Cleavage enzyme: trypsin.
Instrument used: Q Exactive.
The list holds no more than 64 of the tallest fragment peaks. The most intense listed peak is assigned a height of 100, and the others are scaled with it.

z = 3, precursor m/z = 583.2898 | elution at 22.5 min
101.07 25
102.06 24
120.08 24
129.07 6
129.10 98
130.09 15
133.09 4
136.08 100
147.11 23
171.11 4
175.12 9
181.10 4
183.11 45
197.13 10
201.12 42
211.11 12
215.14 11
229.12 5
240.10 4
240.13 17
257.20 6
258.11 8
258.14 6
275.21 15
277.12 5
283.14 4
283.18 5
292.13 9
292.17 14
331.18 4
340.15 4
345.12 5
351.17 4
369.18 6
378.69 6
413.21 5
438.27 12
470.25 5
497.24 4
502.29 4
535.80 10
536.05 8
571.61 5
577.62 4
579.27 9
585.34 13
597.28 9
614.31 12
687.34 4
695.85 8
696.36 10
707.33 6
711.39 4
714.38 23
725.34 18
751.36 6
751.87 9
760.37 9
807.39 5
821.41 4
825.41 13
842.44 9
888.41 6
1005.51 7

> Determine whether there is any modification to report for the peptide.
No, none to report.

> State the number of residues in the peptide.
Residues: 13.

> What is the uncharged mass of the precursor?
1746.848 Da = 3 × (m/z − 1.00728).

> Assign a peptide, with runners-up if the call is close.
- EVEKEQYQEFYKK	secure, 99%

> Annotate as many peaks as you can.
136.08 is imm(Y) | 129.10 is y1-18 | 201.12 is a2 | 101.07 is imm(Q) | 120.08 is imm(F) | 102.06 is a1 | 714.38 is y5 | 147.11 is y1 | 725.34 is b6-18 | 240.13 is EK-18 internal | 130.09 is y1-17 | 275.21 is y2 | 292.17 is YK internal | 585.34 is y4 | 825.41 is y6-17 | 211.11 is b2-18 | 438.27 is y3 | 696.36 is y10^2 13C | 292.13 is QY internal | 842.44 is y6 | 597.28 is b5-18 | 751.87 is y11-17^2 | 760.37 is y11^2 | 695.85 is y10^2 | 258.11 is EQ internal | 1005.51 is y7 | 258.14 is EK internal | 888.41 is b7-18 | 751.36 is y11-18^2 | 257.20 is y2-18 | 413.21 is y6-17^2 | 229.12 is b2 | 277.12 is EF internal | 687.34 is y10-17^2 | 577.62 is precursor-17^3 | 240.10 is EQ-18 internal | 340.15 is b3-18